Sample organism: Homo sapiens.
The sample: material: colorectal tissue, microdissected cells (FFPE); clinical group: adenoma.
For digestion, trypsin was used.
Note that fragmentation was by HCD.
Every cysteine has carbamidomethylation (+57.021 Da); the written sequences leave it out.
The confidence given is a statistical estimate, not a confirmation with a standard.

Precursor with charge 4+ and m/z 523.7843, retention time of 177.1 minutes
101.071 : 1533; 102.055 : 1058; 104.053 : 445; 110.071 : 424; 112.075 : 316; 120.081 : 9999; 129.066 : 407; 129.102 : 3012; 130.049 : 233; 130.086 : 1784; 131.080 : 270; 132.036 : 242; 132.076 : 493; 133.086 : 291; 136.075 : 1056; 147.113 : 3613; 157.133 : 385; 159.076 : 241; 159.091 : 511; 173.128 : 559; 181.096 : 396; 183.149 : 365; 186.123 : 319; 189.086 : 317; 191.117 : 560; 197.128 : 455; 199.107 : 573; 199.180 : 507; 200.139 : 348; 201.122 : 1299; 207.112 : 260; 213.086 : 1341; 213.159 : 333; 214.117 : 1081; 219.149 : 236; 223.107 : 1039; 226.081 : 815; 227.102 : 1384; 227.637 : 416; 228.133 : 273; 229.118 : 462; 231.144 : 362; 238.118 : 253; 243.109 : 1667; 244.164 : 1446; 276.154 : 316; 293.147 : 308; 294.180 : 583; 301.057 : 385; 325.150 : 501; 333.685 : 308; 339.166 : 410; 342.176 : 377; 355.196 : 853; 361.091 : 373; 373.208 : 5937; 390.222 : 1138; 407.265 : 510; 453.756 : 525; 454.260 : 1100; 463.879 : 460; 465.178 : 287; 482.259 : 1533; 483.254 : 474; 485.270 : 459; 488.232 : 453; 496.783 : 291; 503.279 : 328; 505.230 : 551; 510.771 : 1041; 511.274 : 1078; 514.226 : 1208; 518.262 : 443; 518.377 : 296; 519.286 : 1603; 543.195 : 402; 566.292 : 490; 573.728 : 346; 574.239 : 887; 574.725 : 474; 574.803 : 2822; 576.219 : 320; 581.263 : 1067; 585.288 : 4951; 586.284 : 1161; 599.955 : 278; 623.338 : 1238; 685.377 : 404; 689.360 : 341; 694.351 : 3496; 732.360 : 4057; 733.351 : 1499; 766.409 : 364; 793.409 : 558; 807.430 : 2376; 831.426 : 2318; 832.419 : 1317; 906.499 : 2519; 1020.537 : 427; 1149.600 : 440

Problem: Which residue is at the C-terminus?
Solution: Lysine (K)

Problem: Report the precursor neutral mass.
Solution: Subtract 1.00728 from the m/z and multiply the result by 4: 2091.108 Da.

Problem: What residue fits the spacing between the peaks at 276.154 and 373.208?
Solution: Between the peaks lies a gap of 97.054, matching proline (P), for which the residue mass is 97.053.

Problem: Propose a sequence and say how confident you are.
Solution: IDTHNIIVNQLVFPDPEK (0.99)

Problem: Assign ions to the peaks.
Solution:
mz,ion
120.081,F immonium
373.208,y3
585.288,y5
732.360,y6
147.113,y1
694.351,b6
129.102,y1-H2O
574.803,b10 2+
906.499,b8
807.430,b7
831.426,y7
130.086,y1-NH3
243.109,int. NQ
519.286,precursor-H2O 4+
101.071,Q immonium
227.102,int. PE
213.086,int. PD
201.122,a2
214.117,int. VN
511.274,b9 2+ M+1
581.263,b5
102.055,E immonium
510.771,b9 2+
355.196,y3-H2O
199.107,int. PE-CO
453.756,b8 2+
566.292,b10-NH3 2+
229.118,b2
488.232,y4
1020.537,b9
110.071,H immonium
339.166,b6-NH3 2+
342.176,int. VNQ
200.139,int. NI-CO
213.159,int. IV
186.123,int. VN-CO
276.154,y2
293.147,y5 2+
228.133,int. NI